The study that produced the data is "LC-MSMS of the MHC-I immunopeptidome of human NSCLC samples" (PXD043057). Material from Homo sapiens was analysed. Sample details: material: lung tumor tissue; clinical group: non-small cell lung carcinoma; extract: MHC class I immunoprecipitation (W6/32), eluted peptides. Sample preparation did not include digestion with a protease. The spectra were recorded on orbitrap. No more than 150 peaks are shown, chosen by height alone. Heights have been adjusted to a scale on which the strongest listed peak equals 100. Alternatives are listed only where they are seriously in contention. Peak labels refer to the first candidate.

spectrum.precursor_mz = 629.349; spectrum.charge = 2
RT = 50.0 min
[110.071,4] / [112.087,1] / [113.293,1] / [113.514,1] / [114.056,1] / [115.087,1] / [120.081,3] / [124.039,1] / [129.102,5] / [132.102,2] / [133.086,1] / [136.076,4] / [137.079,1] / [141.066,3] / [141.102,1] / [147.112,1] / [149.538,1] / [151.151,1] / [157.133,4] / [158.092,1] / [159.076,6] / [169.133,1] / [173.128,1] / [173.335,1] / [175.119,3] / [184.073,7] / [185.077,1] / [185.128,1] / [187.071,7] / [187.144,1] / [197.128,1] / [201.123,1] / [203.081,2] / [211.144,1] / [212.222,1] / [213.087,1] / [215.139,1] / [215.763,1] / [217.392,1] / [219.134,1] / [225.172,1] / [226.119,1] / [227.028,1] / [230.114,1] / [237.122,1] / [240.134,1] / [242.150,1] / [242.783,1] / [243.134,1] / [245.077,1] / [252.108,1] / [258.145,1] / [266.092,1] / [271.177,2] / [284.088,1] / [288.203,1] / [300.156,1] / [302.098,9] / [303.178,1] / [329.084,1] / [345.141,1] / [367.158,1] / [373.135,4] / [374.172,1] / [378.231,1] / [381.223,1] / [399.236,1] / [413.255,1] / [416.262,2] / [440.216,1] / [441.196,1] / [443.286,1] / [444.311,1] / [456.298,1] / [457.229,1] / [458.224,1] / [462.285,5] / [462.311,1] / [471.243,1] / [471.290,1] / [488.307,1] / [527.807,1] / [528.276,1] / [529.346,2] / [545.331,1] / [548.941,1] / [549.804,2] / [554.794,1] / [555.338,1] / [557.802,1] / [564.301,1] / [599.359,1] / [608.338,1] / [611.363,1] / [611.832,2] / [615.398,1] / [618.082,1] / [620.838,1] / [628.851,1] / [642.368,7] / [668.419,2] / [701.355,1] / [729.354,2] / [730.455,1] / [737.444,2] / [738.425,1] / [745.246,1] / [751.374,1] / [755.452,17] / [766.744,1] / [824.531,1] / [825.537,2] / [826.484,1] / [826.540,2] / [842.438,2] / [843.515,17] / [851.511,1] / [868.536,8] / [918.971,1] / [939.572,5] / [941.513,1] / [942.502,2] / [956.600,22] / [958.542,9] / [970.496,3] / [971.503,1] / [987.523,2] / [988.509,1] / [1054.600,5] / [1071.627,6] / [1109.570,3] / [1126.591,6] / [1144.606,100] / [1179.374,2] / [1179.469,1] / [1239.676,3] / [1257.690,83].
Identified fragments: {"132.102": "y1", "288.203": "y2", "416.262": "y3", "529.346": "y4", "443.286": "y7^2", "956.600": "y8", "1071.627": "y9", "187.071": "b2", "302.098": "b3", "373.135": "b4", "729.354": "b7", "842.438": "b8", "970.496": "b9", "1126.591": "b10", "271.177": "y2-NH3", "399.236": "y3-NH3", "668.419": "y5-NH3", "755.452": "y6-NH3", "378.231": "y6-NH3^2", "868.536": "y7-NH3", "939.572": "y8-NH3", "1054.600": "y9-NH3", "527.807": "y9-NH3^2", "284.088": "b3-H2O", "1109.570": "b10-NH3", "554.794": "b10-H2O^2", "159.076": "a2", "345.141": "a4", "701.355": "a7", "942.502": "a9", "620.838": "parent-NH3^2", "1257.690": "parent", "300.156": "int(DAL)", "112.087": "immonium R-NH3", "971.503": "b9 M+1"}
Likeliest peptide: GEDALSRIQRL
How sure: 0.99
Could also be: none close
PTMs: none
Molecular formula: C52H92N18O18
Intensity explained: 46%
Cleavages seen: 7 of 10
Protein: Activating molecule in BECN1-regulated autophagy protein 1 (AMBRA1, Q9C0C7)
Residues: 1144-1154
Precursor neutral mass: 1256.683 Da
Stretches of unproven order: G1-E2, L5-R7